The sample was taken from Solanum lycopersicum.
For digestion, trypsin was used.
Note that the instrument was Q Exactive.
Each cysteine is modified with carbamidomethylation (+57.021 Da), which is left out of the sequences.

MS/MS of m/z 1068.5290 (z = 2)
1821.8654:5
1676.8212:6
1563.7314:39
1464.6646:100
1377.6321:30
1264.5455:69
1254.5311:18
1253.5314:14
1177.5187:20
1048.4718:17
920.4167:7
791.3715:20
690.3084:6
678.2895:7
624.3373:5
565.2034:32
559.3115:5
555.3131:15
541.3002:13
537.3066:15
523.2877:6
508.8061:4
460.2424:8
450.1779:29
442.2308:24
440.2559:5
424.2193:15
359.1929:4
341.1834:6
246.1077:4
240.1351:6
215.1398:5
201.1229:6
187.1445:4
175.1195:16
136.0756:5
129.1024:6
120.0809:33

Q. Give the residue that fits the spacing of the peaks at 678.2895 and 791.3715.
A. The step is 113.0820; leucine or isoleucine (L/I) has residue mass 113.0841 and matches it.

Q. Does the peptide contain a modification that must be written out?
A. No.

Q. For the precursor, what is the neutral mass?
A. The m/z less the proton mass (1.00728), all multiplied by 2, is 2135.043 Da.

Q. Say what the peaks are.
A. 1464.66 = y12 | 1264.55 = y10 | 1563.73 = y13 | 565.20 = y4 | 1377.63 = y11 | 450.18 = y3 | 442.23 = b5-H2O | 1177.52 = y9 | 791.37 = y6 | 1048.47 = y8 | 175.12 = y1 | 555.31 = b6-H2O | 460.24 = b5 | 678.29 = y5 | 920.42 = y7 | 1676.82 = y14 | 201.12 = int(SL) | 215.14 = b2 | 359.19 = int(TGSL) | 246.11 = int(TGS) | 187.14 = a2

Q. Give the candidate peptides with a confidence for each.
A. ITTGSLVSLSEQELIDCDR
Estimated confidence: 0.99

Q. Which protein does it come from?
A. Cysteine protease (A0A3Q7GBL5), residues 160 to 178.

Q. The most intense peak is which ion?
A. What appears at m/z 1464.6646 is y12, namely the last 12 residues (SLSEQELIDCDR), charge 1+.

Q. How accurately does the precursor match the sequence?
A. Calculated m/z 1068.5281 implies an error of +0.9 ppm.